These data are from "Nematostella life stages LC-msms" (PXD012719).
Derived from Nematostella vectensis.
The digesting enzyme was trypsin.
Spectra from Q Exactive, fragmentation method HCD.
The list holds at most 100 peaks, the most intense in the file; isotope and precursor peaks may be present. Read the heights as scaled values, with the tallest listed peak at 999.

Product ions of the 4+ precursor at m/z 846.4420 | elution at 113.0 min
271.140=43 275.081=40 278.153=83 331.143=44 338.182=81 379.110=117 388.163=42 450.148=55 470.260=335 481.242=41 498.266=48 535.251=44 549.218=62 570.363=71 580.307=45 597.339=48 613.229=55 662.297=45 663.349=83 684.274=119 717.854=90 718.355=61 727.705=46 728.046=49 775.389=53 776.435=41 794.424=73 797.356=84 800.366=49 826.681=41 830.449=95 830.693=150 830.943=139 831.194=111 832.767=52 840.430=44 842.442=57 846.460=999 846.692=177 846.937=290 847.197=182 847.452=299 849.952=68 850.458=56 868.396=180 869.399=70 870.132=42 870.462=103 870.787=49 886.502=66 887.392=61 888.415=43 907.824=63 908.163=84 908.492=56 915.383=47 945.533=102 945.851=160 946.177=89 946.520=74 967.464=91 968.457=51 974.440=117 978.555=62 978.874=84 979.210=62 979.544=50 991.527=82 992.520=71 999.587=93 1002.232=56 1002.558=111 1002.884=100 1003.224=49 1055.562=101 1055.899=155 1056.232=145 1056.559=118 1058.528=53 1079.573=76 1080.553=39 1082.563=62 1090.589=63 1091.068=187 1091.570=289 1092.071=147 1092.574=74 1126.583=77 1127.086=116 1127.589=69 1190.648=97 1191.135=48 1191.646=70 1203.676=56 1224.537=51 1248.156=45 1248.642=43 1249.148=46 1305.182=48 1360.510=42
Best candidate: M[Oxidation]AC[Carbamidomethyl]AVLLLDKAPTFHHMQVLVNTVK[Methyl]QEMK
Conf.: weak
Next best: none close
Neutral mass: 3381.739 Da
Assigned peaks:
  278.153 y2
  331.143 internal C[Carbamidomethyl]AV
  379.110 b3
  450.148 b4
  535.251 y4
  549.218 b5
  662.297 b6
  727.705 y18^3
  775.389 b7
  776.435 y6
  830.449 prec-CH4SO^4
  830.693 prec-CH4SO^4+i
  830.943 prec-CH4SO^4+2i
  831.194 prec-CH4SO^4+3i
  849.952 y14^2
  850.458 y14^2+i
  870.132 y22^3
  870.462 b8-H2O
  907.824 y23^3
  908.163 y23^3+i
  908.492 y23^3+2i
  945.533 y24^3
  978.555 y25^3
  991.527 y8
  1002.232 y26^3
  1002.558 y26^3+i
  1002.884 y26^3+2i
  1003.224 y26^3+3i
  1055.562 y27^3
  1055.899 y27^3+i
  1056.232 y27^3+2i
  1056.559 y27^3+3i
  1079.573 b28^3
  1082.563 y18-NH3^2
  1090.589 y9
  1091.068 y18^2
  1091.570 y18^2+i
  1092.071 y18^2+2i
  1092.574 y18^2+3i
  1126.583 y19^2
  1127.086 y19^2+i
  1127.589 y19^2+2i
  1190.648 y20^2
  1203.676 y10
  1248.156 y21^2